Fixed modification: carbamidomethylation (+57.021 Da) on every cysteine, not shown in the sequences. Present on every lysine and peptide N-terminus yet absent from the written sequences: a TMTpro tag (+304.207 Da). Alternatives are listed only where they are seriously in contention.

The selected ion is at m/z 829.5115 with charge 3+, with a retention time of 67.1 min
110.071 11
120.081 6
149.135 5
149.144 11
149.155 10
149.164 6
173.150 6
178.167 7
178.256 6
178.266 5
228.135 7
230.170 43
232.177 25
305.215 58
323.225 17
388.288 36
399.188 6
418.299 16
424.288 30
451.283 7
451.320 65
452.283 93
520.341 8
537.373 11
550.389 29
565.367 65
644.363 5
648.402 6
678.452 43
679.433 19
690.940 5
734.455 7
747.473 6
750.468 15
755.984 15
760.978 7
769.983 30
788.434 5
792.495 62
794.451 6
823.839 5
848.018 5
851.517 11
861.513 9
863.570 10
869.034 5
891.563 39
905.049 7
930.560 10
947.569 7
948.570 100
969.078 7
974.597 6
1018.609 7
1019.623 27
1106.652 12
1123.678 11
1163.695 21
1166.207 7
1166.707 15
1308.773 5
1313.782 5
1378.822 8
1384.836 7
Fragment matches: y1 +K 451.32, y2 +V 550.39, y3 +E 679.43, y4 +A 750.47, y5 +T 851.52, y6 +P 948.57, y7++ +K 690.94, y8++ +S 734.46, y10++ +VQ 848.02, y11++ +N 905.05, b1 +F 452.28, b2 +I 565.37, b3 +L 678.45, b4 +N 792.50, b5 +V 891.56, b6 +Q 1019.62, b7 +S 1106.65, b8++ +K 769.98, b10++ +PT 869.03, b12++ +AE 969.08, b13++ +V 1018.61, y6-H2O 930.56, b8-H2O++ 760.98, a1 424.29, a2 537.37, a5 863.57, parent-NH3+++ 823.84, int(LN) 228.14, int(PTAE) 399.19, int(SK) 520.34, int(QSK) 648.40, int(VQSK) 747.47, imm(F) 120.08, intact tag 305.22
Top candidate: FILNVQSKPTAEVK
Conf.: 99%
Molecular formula: C96[13C]21H195N21[15N]6O30; Calculated mass: 2485.5090 Da; Bonds covered: 13 of 13; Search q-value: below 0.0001; Species: Mus musculus; Neutral mass: 2485.513 Da

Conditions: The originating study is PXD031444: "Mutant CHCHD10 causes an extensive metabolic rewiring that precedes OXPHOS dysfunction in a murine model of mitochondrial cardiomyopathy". The sample was sourced from Mus musculus. Sample details: material: heart. Protease used: trypsin. Fragmentation: HCD; instrument: Orbitrap Fusion Lumos.